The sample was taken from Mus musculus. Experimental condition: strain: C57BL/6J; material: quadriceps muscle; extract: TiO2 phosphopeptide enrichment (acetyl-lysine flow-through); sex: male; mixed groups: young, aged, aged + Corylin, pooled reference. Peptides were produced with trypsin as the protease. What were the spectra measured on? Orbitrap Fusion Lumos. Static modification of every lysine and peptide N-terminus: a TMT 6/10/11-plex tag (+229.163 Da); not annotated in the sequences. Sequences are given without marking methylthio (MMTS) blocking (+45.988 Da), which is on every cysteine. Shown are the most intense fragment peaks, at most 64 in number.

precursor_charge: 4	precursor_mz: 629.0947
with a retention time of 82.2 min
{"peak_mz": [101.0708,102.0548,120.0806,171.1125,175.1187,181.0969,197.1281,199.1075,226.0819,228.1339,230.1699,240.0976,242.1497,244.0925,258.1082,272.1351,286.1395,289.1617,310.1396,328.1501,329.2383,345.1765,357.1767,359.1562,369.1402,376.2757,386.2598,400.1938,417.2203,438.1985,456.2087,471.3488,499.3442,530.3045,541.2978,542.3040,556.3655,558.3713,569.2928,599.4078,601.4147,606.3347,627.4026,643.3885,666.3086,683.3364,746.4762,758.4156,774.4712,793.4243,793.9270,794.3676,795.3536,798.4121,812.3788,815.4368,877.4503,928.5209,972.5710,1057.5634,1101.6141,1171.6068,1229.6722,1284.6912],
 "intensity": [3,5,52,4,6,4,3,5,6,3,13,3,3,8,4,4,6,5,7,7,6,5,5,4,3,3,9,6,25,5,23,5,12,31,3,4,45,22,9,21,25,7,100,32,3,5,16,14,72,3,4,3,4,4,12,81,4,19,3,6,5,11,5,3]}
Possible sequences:
  VGIGAFPTEQINEIGDLLQNR, 99%
Modified residues: only the fixed ones; Molecular formula: C108[13C]4H182N29[15N]O35; Precursor error: +0.3 ppm; Cleavages seen: 19 of 20; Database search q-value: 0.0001; From protein: Adenylosuccinate synthetase isozyme 1 (Adss1, P28650); Residues: 305-325; Observed mass: 2512.350 Da; Residues the ladder does not order: P7-T8
Identified fragments: 175.1187 y1; 289.1617 y2; 417.2203 y3; 530.3045 y4; 643.3885 y5; 758.4156 y6; 815.4368 y7; 928.5209 y8; 1057.5634 y9; 1171.6068 y10; 1284.6912 y11; 329.2383 b1; 386.2598 b2; 499.3442 b3; 556.3655 b4; 627.4026 b5; 774.4712 b6; 972.5710 b8; 1101.6141 b9; 1229.6722 b10; 272.1351 y2-NH3; 400.1938 y3-NH3; 798.4121 y7-NH3; 471.3488 a3; 599.4078 a5; 746.4762 a6; 171.1125 int(GI); 181.0969 int(PT-H2O); 199.1075 int(PT); 226.0819 int(NE-H2O); 228.1339 int(IN); 240.0976 int(EQ-H2O); 242.1497 int(QI); 244.0925 int(NE); 258.1082 int(EQ); 286.1395 int(IGD); 310.1396 int(PTE-H2O); 328.1501 int(PTE); 357.1767 int(INE); 359.1562 int(TEQ); 456.2087 int(PTEQ); 569.2928 int(PTEQI); 683.3364 int(PTEQIN); 101.0708 imm(Q); 102.0548 imm(E); 120.0806 imm(F); 230.1699 cleaved tag